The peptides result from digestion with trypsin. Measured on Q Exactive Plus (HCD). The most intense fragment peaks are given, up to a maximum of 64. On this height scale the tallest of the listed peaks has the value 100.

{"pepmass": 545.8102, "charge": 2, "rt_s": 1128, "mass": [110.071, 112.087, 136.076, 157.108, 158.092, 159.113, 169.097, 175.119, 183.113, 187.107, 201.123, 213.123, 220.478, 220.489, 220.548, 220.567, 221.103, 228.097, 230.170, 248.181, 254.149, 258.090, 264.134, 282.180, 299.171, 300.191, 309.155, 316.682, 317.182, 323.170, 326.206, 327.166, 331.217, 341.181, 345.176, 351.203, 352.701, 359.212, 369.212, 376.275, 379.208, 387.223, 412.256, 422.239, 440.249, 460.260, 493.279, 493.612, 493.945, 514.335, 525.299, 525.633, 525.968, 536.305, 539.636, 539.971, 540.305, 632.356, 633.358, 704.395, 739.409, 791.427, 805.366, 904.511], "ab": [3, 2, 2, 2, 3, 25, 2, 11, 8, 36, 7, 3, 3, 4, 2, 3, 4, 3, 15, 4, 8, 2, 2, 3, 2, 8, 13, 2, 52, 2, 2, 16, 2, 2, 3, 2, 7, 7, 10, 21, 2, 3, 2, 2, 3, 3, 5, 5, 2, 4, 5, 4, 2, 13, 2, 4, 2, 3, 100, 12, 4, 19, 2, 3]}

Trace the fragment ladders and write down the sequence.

The neutral mass calculated from the precursor m/z 545.8102 and charge 2+ is 1089.606 Da.

y ladder (C-terminus first), start = water + proton (19.018):
y1 376.275: +357.257 = K(+229.16)
y2 536.305: +160.030 = C(+57.02)
y3 633.358: +97.053 = P
y4 704.395: +71.037 = A
y5 791.427: +87.032 = S
y6 904.511: +113.084 = L/I
The gap from the last y ion to the whole peptide (MH+) is 186.10, which corresponds to perhaps S + V (order unknown)

b ladder as read from the N-terminus, with a proton (1.007) as the base:
b2 187.107: +186.100 = perhaps S + V (order unknown)
b3 300.191: +113.084 = L/I
b4 387.223: +87.032 = S

Result: <186.100>LSAPC[Carbamidomethyl]K[TMT6plex], incomplete where a mass is shown. Leu and Ile weigh the same, so both are written L.

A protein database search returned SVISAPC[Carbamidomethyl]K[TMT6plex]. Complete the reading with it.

186.100 Da is SV, whose residues add up to 186.100.
Peptide mass: 1089.606 Da (calculated).

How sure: high, 99%
Labelled peaks: 159.113 [a_2+], 169.097 [b_2-H2O+], 183.113 [internal-IS-H2O], 187.107 [b_2+], 201.123 [internal-IS], 230.170 [intact tag], 258.090 [internal-PC[Carbamidomethyl]], 282.180 [b_3-H2O+], 300.191 [b_3+], 352.701 [y_4++], 369.212 [b_4-H2O+], 376.275 [y_1+], 387.223 [b_4+], 440.249 [b_5-H2O+], 536.305 [y_2+], 633.358 [y_3+], 704.395 [y_4+], 791.427 [y_5+], 904.511 [y_6+]